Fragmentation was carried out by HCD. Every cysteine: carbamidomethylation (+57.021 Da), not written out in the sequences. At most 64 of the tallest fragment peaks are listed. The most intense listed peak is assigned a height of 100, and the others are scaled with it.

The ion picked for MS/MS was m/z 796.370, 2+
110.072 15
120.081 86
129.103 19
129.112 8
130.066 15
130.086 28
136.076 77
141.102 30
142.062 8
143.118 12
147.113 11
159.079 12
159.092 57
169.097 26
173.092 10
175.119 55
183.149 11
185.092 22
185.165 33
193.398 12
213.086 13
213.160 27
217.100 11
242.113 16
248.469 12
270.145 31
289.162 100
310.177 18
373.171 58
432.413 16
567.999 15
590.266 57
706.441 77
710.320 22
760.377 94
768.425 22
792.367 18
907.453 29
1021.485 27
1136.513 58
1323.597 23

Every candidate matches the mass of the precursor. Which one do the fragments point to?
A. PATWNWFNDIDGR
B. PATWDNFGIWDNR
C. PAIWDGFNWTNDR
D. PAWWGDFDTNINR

Candidate B. b and y ions matched in the spectrum: 4 for A, 8 for B, 2 for C and 3 for D.

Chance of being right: 99%
Ions assigned:
  120.081 immonium F
  129.112 immonium R
  141.102 a2
  159.092 immonium W
  169.097 b2
  173.092 int. AT
  175.119 y1
  270.145 b3
  289.162 y2
  590.266 y4
  760.377 y6
  1021.485 y8
  1136.513 y9